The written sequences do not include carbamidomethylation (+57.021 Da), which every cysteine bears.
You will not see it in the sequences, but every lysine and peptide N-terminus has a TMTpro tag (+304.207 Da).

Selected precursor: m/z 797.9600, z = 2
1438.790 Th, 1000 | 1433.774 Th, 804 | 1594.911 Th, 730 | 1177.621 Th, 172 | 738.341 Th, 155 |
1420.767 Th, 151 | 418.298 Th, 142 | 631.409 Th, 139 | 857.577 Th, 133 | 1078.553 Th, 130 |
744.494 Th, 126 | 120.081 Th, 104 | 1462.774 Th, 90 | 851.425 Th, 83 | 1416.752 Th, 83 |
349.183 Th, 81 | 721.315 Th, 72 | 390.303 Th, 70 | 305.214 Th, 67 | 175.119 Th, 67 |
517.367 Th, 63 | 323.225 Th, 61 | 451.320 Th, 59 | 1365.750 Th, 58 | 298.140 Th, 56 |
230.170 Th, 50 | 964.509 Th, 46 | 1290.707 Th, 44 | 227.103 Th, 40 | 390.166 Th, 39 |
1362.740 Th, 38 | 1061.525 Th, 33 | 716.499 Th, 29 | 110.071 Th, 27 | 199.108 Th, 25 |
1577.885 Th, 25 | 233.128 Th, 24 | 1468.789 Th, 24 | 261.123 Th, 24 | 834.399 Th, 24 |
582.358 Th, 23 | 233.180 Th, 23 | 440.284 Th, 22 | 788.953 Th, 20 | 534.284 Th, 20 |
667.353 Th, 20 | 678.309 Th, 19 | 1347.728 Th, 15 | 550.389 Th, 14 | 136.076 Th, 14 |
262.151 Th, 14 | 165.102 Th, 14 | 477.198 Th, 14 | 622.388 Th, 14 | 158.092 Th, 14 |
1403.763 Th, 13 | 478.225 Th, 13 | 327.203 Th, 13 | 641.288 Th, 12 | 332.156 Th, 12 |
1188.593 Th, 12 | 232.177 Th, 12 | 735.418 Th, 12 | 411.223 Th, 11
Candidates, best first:
#1 LVNILPYESSR	near certain
PTMs: only the fixed ones
Molecular formula: C66[13C]7H120N16[15N]2O21
Theoretical neutral mass: 1593.9051 Da
Mass error: +0.2 ppm
Intensity explained: 46%
Bond coverage: 10 of 10
Explained peaks:
1438.790 Th, 1000 = none | 1433.774 Th, 804 = none | 1594.911 Th, 730 = precursor | 1177.621 Th, 172 = y10 | 738.341 Th, 155 = y6 |
1420.767 Th, 151 = none | 418.298 Th, 142 = b1 | 631.409 Th, 139 = b3 | 857.577 Th, 133 = b5 | 1078.553 Th, 130 = y9 |
744.494 Th, 126 = b4 | 120.081 Th, 104 = none | 1462.774 Th, 90 = none | 851.425 Th, 83 = y7 | 1416.752 Th, 83 = none |
349.183 Th, 81 = y3 | 721.315 Th, 72 = y6-17 | 390.303 Th, 70 = a1 | 305.214 Th, 67 = intact tag | 175.119 Th, 67 = y1 |
517.367 Th, 63 = b2 | 323.225 Th, 61 = none | 451.320 Th, 59 = none | 1365.750 Th, 58 = none | 298.140 Th, 56 = none |
230.170 Th, 50 = none | 964.509 Th, 46 = y8 | 1290.707 Th, 44 = none | 227.103 Th, 40 = none | 390.166 Th, 39 = internal-PYE |
1362.740 Th, 38 = none | 1061.525 Th, 33 = y9-17 | 716.499 Th, 29 = a4 | 110.071 Th, 27 = none | 199.108 Th, 25 = none |
1577.885 Th, 25 = none | 233.128 Th, 24 = none | 1468.789 Th, 24 = none | 261.123 Th, 24 = none | 834.399 Th, 24 = y7-17 |
582.358 Th, 23 = none | 233.180 Th, 23 = none | 440.284 Th, 22 = internal-VNIL | 788.953 Th, 20 = precursor-18(2+) | 534.284 Th, 20 = none |
667.353 Th, 20 = none | 678.309 Th, 19 = none | 1347.728 Th, 15 = none | 550.389 Th, 14 = none | 136.076 Th, 14 = imm(Y) |
262.151 Th, 14 = y2 | 165.102 Th, 14 = none | 477.198 Th, 14 = internal-PYES | 622.388 Th, 14 = none | 158.092 Th, 14 = y1-17 |
1403.763 Th, 13 = b10-17 | 478.225 Th, 13 = y4 | 327.203 Th, 13 = internal-VNI | 641.288 Th, 12 = y5 | 332.156 Th, 12 = y3-17 |
1188.593 Th, 12 = none | 232.177 Th, 12 = none | 735.418 Th, 12 = none | 411.223 Th, 11 = none

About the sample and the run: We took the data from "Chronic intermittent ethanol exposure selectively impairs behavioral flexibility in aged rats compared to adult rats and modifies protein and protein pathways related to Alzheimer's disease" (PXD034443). organism=Rattus norvegicus. Sample conditions: material: hippocampus; time: young adult (8 weeks old at start); tmt mix: ethanol gavage and water gavage rats; fraction: 14. Peptides were produced with trypsin as the protease. Instrument | Q Exactive HF.